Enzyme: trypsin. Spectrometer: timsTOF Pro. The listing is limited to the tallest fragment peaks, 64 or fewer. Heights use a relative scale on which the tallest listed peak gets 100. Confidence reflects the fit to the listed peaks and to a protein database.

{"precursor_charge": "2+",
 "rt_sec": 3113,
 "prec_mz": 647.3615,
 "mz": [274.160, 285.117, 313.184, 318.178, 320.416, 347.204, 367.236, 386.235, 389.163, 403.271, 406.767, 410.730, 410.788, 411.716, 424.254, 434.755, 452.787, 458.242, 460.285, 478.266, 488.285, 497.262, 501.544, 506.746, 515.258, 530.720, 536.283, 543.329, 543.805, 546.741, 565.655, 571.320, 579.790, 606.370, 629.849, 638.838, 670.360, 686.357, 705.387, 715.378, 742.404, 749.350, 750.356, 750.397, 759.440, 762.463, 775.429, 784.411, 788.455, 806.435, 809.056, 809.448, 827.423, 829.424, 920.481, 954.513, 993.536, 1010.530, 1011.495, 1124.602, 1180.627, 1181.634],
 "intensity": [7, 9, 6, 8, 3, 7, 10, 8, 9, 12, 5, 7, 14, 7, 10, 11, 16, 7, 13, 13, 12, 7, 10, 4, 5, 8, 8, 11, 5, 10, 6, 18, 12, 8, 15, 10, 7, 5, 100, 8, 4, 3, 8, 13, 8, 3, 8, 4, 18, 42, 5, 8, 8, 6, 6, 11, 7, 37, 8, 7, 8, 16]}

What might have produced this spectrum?
1) LGLGFTGLGFSPK, probability 99%

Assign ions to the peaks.
y(3)-18 at 313.184, int LGF at 318.178, y(4) at 478.266, b(5) at 488.285, y(10)-17^2 at 497.262, b(6)-18 at 571.320, prec-17^2 at 638.838, y(7) at 705.387, b(8) at 759.440, y(8) at 806.435, y(10) at 1010.530, y(12) at 1180.627

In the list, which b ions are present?
b5 and b8.